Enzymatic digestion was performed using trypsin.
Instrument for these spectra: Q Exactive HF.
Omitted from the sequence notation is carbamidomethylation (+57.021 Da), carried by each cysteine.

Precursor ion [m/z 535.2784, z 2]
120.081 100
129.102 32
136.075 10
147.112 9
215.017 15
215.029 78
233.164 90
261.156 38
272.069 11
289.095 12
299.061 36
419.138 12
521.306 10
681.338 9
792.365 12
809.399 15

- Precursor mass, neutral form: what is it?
  Take the m/z, subtract 1.00728, multiply what remains by 2, and you get 1068.542 Da.

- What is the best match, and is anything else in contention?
  FIQCFINK (very high, 99%)

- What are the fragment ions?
  120.081 [imm. F], 129.102 [y_1-18], 147.112 [y_1], 233.164 [a_2], 261.156 [b_2], 289.095 [int(QC)], 521.306 [y_4], 681.338 [y_5], 792.365 [b_6-17], 809.399 [b_6]

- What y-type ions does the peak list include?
  y1, y4 and y5.

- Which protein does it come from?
  phosphatidylserine decarboxylase (psd, B9L7H4, Nautilia profundicola), residues 22 to 29.

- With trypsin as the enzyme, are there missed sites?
  The peptide contains none.